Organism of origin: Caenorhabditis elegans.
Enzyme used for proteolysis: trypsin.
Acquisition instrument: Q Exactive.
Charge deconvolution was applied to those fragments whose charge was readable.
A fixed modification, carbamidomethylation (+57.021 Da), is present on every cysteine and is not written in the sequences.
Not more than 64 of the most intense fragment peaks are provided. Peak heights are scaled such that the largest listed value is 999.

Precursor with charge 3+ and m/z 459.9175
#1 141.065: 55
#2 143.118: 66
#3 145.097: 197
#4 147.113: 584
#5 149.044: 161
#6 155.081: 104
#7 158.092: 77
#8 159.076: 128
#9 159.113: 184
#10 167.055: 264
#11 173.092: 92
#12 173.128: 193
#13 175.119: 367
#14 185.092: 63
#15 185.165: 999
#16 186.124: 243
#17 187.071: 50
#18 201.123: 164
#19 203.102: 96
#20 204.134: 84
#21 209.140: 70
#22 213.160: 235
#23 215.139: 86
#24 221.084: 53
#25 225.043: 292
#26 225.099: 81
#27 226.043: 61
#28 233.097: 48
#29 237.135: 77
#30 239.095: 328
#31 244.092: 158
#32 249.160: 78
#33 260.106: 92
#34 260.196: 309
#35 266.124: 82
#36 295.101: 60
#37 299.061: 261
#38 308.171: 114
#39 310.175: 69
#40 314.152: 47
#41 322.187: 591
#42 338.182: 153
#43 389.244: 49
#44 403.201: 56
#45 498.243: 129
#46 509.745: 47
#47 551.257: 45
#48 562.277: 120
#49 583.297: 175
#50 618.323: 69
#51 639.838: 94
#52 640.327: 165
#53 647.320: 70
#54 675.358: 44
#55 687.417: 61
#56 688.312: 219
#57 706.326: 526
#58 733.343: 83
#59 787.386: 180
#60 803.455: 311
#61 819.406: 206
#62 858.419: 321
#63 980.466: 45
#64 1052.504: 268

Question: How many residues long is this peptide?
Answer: Residues: 12.

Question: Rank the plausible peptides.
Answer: IVIGHAVHNDFR
Match confidence: confident, 99%
Other candidates: none found

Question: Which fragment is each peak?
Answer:
  158.092 y1-NH3
  175.119 y1
  185.165 a2
  213.160 b2
  266.124 internal GHA
  308.171 internal IGH
  322.187 y2
  498.243 y8++
  551.257 y4
  583.297 y10++
  688.312 y5
  787.386 y6
  858.419 y7
  1052.504 y9

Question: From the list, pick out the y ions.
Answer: y1, y2, y4, y5, y6, y7, y8, y9 and y10.

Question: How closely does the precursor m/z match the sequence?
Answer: The error is -0.5 ppm relative to the theoretical m/z of 459.9177.

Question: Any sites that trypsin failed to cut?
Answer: None.

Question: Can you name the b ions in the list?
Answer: b2.